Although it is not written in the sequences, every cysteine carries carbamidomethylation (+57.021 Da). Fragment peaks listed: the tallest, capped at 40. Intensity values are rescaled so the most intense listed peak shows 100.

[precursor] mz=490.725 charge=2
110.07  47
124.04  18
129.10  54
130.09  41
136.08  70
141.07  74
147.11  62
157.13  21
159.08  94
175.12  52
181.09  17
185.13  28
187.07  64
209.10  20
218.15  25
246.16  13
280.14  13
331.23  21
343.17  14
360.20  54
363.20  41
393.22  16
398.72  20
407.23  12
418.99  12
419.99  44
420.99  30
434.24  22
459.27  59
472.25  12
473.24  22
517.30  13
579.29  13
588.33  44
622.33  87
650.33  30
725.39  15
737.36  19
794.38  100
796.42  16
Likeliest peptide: GEGDYVNAR
Confidence: near certain, 99%
Theoretical neutral mass: 979.4359 Da | Explained intensity: 43% | Measured neutral mass: 979.435 Da | Order not shown by the fragments: G1-E2
Annotation:
y1: 175.12
y2: 246.16
y3: 360.20
y4: 459.27
y5: 622.33
y6: 737.36
y7: 794.38
b2: 187.07
a2: 159.08
immonium Y: 136.08

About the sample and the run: The digest was prepared with trypsin. Fragmentation by HCD; spectra measured on Q Exactive.